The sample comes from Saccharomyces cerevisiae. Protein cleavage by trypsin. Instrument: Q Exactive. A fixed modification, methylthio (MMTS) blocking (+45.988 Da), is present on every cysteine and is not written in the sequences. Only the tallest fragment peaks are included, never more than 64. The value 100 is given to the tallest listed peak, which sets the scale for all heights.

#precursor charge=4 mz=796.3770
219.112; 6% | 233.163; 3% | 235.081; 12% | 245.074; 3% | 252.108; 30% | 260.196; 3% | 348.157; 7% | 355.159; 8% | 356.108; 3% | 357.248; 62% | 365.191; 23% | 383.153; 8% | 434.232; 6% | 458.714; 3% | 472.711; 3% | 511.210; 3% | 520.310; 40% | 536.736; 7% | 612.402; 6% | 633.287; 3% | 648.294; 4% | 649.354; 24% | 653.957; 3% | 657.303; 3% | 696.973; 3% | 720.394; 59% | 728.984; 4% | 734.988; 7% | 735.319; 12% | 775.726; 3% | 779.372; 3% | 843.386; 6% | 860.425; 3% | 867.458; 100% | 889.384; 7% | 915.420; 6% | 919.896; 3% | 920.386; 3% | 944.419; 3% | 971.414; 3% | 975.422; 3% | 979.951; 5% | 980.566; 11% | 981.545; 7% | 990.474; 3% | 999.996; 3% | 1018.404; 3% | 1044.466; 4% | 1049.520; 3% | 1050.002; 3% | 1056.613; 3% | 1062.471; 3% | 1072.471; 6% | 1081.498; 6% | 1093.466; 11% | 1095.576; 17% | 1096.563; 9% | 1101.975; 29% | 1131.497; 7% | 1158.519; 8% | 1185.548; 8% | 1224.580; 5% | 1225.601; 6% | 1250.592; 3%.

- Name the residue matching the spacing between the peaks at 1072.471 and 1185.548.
  The two peaks differ by 113.077; this matches leucine or isoleucine (L/I), residue mass 113.084.

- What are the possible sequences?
  #1 NHLHMSSHQLKNEESGEEDIFAEYPIK, high, 99%

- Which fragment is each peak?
  219.112 internal FA, 235.081 b2-NH3, 245.074 internal ED, 252.108 b2, 260.196 y2, 348.157 internal FAE, 357.248 y3, 365.191 b3, 434.232 y7 2+, 472.711 b8 2+, 520.310 y4, 536.736 b9 2+, 633.287 b5, 649.354 y5, 720.394 y6, 734.988 b19 3+, 735.319 b19 3+ 13C, 843.386 b14 2+, 867.458 y7, 915.420 b16 2+, 944.419 b8, 971.414 b17-NH3 2+, 979.951 b17 2+, 990.474 y17-H2O 2+, 1044.466 b18 2+, 1072.471 b9, 1093.466 b19-NH3 2+, 1095.576 y9, 1101.975 b19 2+, 1158.519 b20 2+, 1185.548 b10

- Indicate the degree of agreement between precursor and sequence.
  Calculated m/z: 796.3766; error: +0.4 ppm.

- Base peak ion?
  The ion at m/z 867.458 is y7, corresponding to the last 7 residues (FAEYPIK), charge 1+.

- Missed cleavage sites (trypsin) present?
  The chain stayed uncut after K11, which makes 1.